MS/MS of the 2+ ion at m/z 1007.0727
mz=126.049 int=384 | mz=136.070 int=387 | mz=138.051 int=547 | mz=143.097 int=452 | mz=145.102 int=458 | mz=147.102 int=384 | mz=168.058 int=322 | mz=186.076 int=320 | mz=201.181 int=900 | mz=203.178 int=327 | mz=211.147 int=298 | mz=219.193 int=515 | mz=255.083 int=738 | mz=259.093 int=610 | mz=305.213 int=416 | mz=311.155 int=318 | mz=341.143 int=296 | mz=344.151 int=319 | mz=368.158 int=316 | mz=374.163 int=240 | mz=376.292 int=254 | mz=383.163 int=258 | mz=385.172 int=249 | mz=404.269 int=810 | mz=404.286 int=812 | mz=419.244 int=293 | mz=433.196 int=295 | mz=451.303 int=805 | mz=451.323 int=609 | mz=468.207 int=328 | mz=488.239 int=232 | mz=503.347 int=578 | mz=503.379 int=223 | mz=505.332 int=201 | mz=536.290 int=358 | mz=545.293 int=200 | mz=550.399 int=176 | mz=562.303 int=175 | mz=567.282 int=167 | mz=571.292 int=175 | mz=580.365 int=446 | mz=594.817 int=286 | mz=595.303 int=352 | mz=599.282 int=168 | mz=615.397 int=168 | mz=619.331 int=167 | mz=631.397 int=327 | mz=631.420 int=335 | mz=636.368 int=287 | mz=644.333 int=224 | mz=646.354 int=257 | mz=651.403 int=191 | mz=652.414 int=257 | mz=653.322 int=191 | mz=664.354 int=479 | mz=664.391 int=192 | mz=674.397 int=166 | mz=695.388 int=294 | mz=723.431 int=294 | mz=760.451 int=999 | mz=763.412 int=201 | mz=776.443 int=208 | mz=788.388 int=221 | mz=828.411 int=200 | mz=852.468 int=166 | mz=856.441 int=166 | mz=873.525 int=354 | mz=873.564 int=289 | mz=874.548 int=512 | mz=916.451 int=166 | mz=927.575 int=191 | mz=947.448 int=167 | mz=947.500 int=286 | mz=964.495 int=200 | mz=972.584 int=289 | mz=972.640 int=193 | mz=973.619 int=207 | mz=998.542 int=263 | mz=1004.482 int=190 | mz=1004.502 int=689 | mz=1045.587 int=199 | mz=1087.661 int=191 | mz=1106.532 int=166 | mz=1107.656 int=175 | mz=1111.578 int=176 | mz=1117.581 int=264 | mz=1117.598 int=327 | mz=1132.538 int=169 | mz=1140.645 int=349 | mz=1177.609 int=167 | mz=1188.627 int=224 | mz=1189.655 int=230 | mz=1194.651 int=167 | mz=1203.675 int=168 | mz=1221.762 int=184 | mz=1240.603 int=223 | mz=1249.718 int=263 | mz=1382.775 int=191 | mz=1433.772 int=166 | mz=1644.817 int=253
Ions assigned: 760.451 [b_4], 404.286 [b_1], 451.323 [y_1], 503.347 [b_2], 580.365 [y_2], 305.213 [cleaved tag], 873.525 [b_5], 1140.645 [y_7], 631.397 [b_3], 972.584 [b_6], 1249.718 [b_8], 376.292 [a_1], 651.403 [y_3], 1382.775 [y_9]
Leading candidate: (itraq8)-VVQELVNYLAEK(itraq8)
Confidence: 99%
Other candidates: none close
Monoisotopic mass: 2012.1768 Da | Cleavages seen: 10 of 11 | Residues the ladder does not order: N7-Y8

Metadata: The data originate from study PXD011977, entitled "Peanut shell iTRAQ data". Organism: Arachis hypogaea. Sample conditions: run type: fraction series; material: shell; extract: high-pH reversed-phase peptide fraction; itraq channels: mixed treatment conditions. The peptides result from digestion with trypsin. The instrument was TripleTOF 5600.